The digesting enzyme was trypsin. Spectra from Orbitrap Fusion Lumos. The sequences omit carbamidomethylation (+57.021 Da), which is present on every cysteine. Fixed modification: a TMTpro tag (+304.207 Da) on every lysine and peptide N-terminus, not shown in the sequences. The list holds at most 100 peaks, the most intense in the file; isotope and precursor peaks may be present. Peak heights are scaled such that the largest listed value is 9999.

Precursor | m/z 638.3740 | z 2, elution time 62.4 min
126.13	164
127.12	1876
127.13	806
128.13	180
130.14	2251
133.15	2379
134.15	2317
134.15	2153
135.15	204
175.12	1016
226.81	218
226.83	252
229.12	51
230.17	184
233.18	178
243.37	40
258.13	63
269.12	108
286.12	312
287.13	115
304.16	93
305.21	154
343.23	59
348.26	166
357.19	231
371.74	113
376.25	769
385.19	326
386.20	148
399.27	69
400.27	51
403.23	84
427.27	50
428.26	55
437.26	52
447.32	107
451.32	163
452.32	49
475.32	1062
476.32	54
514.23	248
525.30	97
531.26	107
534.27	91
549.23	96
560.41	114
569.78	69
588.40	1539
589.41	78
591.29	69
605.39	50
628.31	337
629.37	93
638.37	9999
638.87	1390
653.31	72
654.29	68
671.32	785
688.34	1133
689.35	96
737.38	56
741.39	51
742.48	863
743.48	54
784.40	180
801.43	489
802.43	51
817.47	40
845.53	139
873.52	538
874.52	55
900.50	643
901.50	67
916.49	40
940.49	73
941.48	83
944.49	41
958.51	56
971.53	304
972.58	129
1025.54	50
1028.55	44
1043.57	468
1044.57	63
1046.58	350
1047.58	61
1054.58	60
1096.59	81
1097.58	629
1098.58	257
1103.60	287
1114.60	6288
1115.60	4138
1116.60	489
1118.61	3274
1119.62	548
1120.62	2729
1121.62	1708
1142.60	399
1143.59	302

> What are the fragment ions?
y(1) +R (175.12), y(2) +E (304.16), y(3) +V (403.23), y(4) +M (534.27), y(5) +G (591.29), y(6) +P (688.34), y(7) +L (801.43), y(8) +V (900.50), b(1) +A (376.25), b(2) +V (475.32), b(3) +L (588.40), b(5) +PG (742.48), b(6) +M (873.52), b(7) +V (972.58), y(2)-17 (287.13), y(3)-17 (386.20), y(6)-17 (671.32), y(7)-17 (784.40), a(1) (348.26), a(2) (447.32), a(3) (560.41), a(6) (845.53), precursor-18(2+) (629.37), precursor(2+) (638.37), internal PGM (286.12), internal PGMV (385.19), internal PGMVE (514.23), intact tag (305.21), reporter ion (126.13), reporter ion (127.12), reporter ion (127.13), reporter ion (128.13), reporter ion (130.14), reporter ion (133.15), reporter ion (134.15), reporter ion (134.15), reporter ion (135.15), b(2) 13C (476.32), b(3) 13C (589.41), precursor(2+) 13C (638.87), y(6) 13C (689.35), b(5) 13C (743.48), y(7) 13C (802.43), b(6) 13C (874.52), y(8) 13C (901.50)

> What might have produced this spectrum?
* AVLPGMVER, confident, 99%